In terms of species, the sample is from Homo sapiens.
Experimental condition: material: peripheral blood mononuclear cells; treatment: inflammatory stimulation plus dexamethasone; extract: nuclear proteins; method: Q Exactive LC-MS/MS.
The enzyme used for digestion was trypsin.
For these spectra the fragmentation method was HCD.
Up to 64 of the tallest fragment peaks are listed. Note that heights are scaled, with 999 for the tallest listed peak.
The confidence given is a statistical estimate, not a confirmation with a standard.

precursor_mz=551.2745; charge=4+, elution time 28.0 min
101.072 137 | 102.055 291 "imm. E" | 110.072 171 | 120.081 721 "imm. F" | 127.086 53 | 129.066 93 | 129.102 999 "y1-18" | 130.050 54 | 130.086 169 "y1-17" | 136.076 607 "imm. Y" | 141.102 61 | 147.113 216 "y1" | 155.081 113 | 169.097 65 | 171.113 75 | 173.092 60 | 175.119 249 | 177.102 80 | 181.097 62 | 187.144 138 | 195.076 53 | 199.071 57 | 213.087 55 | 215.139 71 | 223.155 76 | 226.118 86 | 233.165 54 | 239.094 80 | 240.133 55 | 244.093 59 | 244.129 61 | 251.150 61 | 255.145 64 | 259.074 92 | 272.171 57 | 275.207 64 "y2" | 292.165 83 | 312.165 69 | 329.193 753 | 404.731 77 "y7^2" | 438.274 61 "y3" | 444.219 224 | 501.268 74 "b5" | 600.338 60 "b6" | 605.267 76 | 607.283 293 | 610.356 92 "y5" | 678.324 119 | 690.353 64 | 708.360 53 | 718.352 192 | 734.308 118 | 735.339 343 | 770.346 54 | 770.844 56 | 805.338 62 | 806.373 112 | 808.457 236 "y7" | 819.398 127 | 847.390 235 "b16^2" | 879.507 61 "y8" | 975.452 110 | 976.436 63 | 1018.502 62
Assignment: VDKSAVGFNEM[Oxidation]EAPTTAYKK [90%]
Mods: oxidation on M11
Calculated mass: 2201.0674 Da
Mass error: +0.7 ppm
From protein: Hematopoietic lineage cell-specific protein (HCLS1, P14317)
Measured neutral mass: 2201.069 Da